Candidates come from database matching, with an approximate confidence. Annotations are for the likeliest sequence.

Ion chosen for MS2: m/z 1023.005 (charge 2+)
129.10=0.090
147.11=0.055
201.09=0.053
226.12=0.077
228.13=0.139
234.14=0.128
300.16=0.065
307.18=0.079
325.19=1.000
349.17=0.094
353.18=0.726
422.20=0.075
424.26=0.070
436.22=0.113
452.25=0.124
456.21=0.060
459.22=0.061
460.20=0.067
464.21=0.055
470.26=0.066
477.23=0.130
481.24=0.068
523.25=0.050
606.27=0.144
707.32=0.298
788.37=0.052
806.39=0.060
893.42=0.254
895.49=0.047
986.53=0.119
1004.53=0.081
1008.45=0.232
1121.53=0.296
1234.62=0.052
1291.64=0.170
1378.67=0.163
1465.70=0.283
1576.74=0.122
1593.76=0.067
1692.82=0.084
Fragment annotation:
| m/z | ion |
|---|---|
| 147.11 | y(1) |
| 234.14 | y(2) |
| 349.17 | y(3) |
| 477.23 | y(4) |
| 606.27 | y(5) |
| 707.32 | y(6) |
| 806.39 | y(7) |
| 893.42 | y(8) |
| 1008.45 | y(9) |
| 1121.53 | y(10) |
| 1234.62 | y(11) |
| 1291.64 | y(12) |
| 1378.67 | y(13) |
| 1465.70 | y(14) |
| 1593.76 | y(15) |
| 1692.82 | y(16) |
| 353.18 | b(4) |
| 452.25 | b(5) |
| 129.10 | y(1)-H2O |
| 459.22 | y(4)-H2O |
| 460.20 | y(4)-NH3 |
| 1576.74 | y(15)-NH3 |
| 226.12 | a(3) |
| 325.19 | a(4) |
| 424.26 | a(5) |
| 228.13 | internal-VQ |
Leading candidate: VD(-h2o)GVVQSSGILDSVTEQDSK
Assignment confidence: strong
Modified residues: dehydration on D2
Intensity explained: 84%
Bond coverage: 16 of 19
Measured neutral mass: 2043.995 Da
Order not fixed by the main ion series: V1-V4

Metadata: The sample was sourced from Sus scrofa domesticus. EVs isolated from serum-free conditioned medium of primary endometrial cells; proteins separated by 12.5% SDS-PAGE, in-gel trypsin digestion; nano-RP C18 LC (100 min gradient) on Q Exactive Plus, DDA; emPAI quantification. Conditions of this sample: strain: primary endometrial cells; material: extracellular vesicles from cell culture medium; medium: DMEM without fetal bovine serum. Protein digestion was performed with trypsin.